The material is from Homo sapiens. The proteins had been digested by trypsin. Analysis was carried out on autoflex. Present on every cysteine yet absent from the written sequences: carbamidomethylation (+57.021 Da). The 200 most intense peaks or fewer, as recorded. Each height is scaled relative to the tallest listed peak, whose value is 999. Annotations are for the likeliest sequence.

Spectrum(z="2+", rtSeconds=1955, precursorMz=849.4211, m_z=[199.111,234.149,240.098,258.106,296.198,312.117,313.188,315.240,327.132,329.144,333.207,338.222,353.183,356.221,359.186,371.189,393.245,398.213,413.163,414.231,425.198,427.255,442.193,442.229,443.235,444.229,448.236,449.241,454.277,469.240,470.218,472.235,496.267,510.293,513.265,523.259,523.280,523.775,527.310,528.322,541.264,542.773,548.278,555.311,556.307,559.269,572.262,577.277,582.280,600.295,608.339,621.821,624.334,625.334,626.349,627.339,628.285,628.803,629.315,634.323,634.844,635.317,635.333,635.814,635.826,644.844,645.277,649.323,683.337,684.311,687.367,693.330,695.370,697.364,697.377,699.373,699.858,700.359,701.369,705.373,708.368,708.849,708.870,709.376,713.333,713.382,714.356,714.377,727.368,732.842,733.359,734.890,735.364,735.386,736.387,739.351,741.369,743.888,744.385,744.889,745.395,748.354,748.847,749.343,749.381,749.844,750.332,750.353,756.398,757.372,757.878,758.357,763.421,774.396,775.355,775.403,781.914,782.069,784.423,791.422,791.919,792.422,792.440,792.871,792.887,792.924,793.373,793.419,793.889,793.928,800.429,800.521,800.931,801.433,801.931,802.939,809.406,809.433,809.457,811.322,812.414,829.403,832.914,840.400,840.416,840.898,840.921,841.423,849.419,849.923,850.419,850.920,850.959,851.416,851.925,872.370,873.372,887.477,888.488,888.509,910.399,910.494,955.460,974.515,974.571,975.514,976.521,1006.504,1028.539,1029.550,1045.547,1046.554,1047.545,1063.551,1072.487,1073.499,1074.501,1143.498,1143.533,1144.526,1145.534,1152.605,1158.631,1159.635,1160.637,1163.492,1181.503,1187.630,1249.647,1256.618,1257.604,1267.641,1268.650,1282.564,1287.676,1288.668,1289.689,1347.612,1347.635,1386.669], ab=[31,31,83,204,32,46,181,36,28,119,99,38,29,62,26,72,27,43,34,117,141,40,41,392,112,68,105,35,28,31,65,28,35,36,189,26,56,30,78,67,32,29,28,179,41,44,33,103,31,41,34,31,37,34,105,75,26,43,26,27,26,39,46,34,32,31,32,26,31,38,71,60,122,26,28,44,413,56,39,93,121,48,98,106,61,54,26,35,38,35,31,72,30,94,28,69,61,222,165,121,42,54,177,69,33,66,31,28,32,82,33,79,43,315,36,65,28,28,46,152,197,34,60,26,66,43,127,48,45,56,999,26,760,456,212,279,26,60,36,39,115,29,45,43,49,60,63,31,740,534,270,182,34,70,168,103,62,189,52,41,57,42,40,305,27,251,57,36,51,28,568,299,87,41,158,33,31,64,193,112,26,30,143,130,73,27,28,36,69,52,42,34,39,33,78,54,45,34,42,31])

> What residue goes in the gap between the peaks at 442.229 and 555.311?
For a gap of 113.082, the match is leucine or isoleucine (L/I), with residue mass 113.084.

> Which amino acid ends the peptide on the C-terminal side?
Lysine, K.

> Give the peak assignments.
  333.207 y3 +VSK
  448.236 y4 +D
  577.277 y5 +E
  705.373 y6 +K
  872.370 y7 +S(+79.97)
  1072.487 y9 +SL
  1143.533 y10 +A
  572.262 y10 2+
  1256.618 y11 +I
  628.803 y11 2+
  693.330 y12 2+ +E
  757.372 y13 2+ +Q
  792.887 y14 2+ +A
  313.188 b3 +IAQ
  442.229 b4 +E
  555.311 b5 +I
  626.349 b6 +A
  713.382 b7 +S
  732.842 b13 2+
  559.269 y5-H2O
  687.367 y6-H2O
  774.396 y7-H3PO4
  887.477 y8-H3PO4
  974.515 y9-H3PO4
  1045.547 y10-H3PO4
  523.280 y10-H3PO4 2+
  1158.631 y11-H3PO4
  1287.676 y12-H3PO4
  684.311 y12-H2O 2+
  708.368 y13-H3PO4 2+
  748.354 y13-H2O 2+
  748.847 y13-NH3 2+
  743.888 y14-H3PO4 2+
  425.198 b4-NH3
  608.339 b6-H2O
  695.370 b7-H2O
  809.433 b8-NH3
  1152.605 b11-H3PO4
  1267.641 b12-H3PO4
  1347.635 b12-H2O
  634.323 b12-H3PO4 2+
  727.368 b14-H3PO4 2+
  414.231 a4
  800.429 precursor-H3PO4 2+
  840.416 precursor-H2O 2+
  840.898 precursor-NH3 2+
  849.419 precursor 2+
  240.098 int QE-H2O
  258.106 int QE
  329.144 int AQE
  353.183 int QEI-H2O
  371.189 int QEI
  472.235 int KEDV
  443.235 b4 13C
  449.241 y4 13C
  708.870 y13-H3PO4 2+ 13C
  709.376 y13-H3PO4 2+ 13C2
  744.385 y14-H3PO4 2+ 13C
  744.889 y14-H3PO4 2+ 13C2
  745.395 y14-H3PO4 2+ 13C3
  749.343 y13-NH3 2+ 13C
  749.844 y13-NH3 2+ 13C2
  757.878 y13 2+ 13C
  775.403 y7-H3PO4 13C
  800.931 precursor-H3PO4 2+ 13C
  801.433 precursor-H3PO4 2+ 13C2
  801.931 precursor-H3PO4 2+ 13C3
  840.921 precursor-H2O 2+ 13C
  841.423 precursor-H2O 2+ 13C2
  849.923 precursor 2+ 13C
  850.419 precursor 2+ 13C2
  850.920 precursor 2+ 13C3
  873.372 y7 13C
  888.488 y8-H3PO4 13C
  975.514 y9-H3PO4 13C
  976.521 y9-H3PO4 13C2
  1046.554 y10-H3PO4 13C
  1073.499 y9 13C
  1074.501 y9 13C2
  1159.635 y11-H3PO4 13C
  1160.637 y11-H3PO4 13C2
  1268.650 b12-H3PO4 13C
  1288.668 y12-H3PO4 13C

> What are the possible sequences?
IAQEIASLS(+79.97)KEDVSK (prob. 99%)

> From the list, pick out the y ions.
y3, y4, y5, y6, y7, y9, y10, y11, y12, y13 and y14.

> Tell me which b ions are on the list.
b3, b4, b5, b6, b7 and b13.

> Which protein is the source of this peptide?
RalA-binding protein 1 (RALBP1, Q15311), residues 455 to 469.